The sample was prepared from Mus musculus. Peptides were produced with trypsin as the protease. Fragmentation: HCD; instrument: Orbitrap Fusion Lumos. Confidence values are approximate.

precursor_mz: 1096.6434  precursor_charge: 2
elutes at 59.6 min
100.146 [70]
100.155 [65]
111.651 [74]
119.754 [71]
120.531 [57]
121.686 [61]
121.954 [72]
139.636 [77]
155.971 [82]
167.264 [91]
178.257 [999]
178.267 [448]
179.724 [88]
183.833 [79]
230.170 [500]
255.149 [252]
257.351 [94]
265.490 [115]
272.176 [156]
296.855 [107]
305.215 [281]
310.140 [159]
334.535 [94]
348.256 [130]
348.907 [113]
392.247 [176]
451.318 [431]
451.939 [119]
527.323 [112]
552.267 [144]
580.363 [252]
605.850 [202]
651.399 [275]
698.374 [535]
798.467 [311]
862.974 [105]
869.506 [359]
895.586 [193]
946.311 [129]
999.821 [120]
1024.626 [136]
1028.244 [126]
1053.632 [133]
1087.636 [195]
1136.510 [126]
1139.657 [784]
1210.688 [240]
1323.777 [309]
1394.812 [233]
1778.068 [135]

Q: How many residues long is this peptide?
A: Residue count: 12.

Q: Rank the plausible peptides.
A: (+304.21)-SAK(+304.21)EDAIAFAEK(+304.21)
Reliability: high

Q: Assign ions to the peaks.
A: {"1139.66": "b5", "451.32": "y1", "869.51": "y5", "798.47": "y4", "1323.78": "b7", "305.22": "cleaved tag", "651.40": "y3", "580.36": "y2", "1210.69": "b6", "1394.81": "b8", "605.85": "b6++", "1087.64": "p-H2O++", "895.59": "b3", "392.25": "b1", "1024.63": "b4", "1053.63": "y7", "527.32": "y7++", "862.97": "b11-NH3++"}

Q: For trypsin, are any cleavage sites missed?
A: Missed after K3; count 1.